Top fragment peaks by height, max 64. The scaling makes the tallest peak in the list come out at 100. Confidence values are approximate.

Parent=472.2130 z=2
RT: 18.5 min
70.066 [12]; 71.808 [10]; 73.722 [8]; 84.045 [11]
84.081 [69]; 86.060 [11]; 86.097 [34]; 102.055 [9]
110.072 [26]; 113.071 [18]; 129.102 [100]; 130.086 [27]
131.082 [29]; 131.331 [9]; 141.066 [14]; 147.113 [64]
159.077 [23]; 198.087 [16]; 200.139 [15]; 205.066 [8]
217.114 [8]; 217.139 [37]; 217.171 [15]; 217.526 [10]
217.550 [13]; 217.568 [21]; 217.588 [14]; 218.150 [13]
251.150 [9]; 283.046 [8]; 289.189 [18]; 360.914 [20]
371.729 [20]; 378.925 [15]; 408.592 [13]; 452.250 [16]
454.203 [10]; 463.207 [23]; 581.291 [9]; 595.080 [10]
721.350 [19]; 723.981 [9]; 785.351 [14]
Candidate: GTGM(+15.99)EYAAK (99%)
Mass error: -0.2 ppm
Explained intensity: 57%
Backbone bonds with an ion: 6 of 8
Protein: Death-associated protein kinase 3 (Dapk3, O54784)
What each peak is: [(84.05, "immonium E-H2O"), (84.08, "immonium K-NH3"), (102.06, "immonium E"), (129.10, "y1-H2O"), (130.09, "y1-NH3"), (131.08, "a2"), (141.07, "b2-H2O"), (147.11, "y1"), (159.08, "b2"), (198.09, "b3-H2O"), (200.14, "y2-H2O"), (218.15, "y2"), (289.19, "y3"), (452.25, "y4"), (463.21, "precursor-H2O^2"), (581.29, "y5"), (721.35, "y7-CH4SO"), (785.35, "y7")]

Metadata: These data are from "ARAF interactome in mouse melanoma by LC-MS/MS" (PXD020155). Species of origin: Mus musculus. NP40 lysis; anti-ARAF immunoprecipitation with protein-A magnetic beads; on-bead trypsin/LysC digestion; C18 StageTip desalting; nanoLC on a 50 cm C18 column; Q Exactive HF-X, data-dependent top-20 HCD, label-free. Experimental condition: strain: NRAS-mutated mouse melanoma cells; material: cultured melanoma cells; medium: HAM F-12 with 10% fetal bovine serum; extract: anti-ARAF immunoprecipitation, on-bead tryptic digest. Digestion: trypsin. For these measurements the instrument was Q Exactive HF-X and fragmentation was done by HCD.